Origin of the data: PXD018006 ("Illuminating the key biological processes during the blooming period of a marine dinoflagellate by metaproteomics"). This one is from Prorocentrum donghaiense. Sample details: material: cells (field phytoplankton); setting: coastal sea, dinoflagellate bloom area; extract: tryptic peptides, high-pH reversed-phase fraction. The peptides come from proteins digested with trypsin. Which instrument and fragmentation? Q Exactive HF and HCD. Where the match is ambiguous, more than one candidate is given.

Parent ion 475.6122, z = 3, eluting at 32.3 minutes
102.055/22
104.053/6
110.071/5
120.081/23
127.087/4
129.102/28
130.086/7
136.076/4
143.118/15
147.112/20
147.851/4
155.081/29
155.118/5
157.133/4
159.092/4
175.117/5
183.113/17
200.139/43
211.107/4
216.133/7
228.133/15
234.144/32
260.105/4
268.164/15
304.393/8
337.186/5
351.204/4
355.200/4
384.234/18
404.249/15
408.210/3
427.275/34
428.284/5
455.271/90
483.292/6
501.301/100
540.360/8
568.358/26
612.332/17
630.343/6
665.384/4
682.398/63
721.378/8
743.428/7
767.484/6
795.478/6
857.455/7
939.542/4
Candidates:
- RINALNLEPGLSK - high
Modified residues: none; Precursor mass error: +0.0 ppm; Explained intensity: 80%; Protein: Uncharacterized protein (PCOR1329_LOCUS23611, A0ABN9RUF8); Measured neutral mass: 1423.815 Da
Ions assigned:
mz,ion
102.055,E immonium
127.087,b(2)-NH3^2+
129.102,y(1)-H2O
130.086,y(1)-NH3
147.112,y(1)
155.081,int(PG)
200.139,int(IN-CO)
216.133,y(2)-H2O
228.133,int(IN)
234.144,y(2)
268.164,int(PGL)
384.234,b(3)
404.249,y(4)
427.275,a(4)
455.271,b(4)
483.292,y(5)-H2O
501.301,y(5)
540.360,a(5)
568.358,b(5)
612.332,y(6)-H2O
630.343,y(6)
682.398,b(6)
743.428,y(7)
767.484,a(7)
795.478,b(7)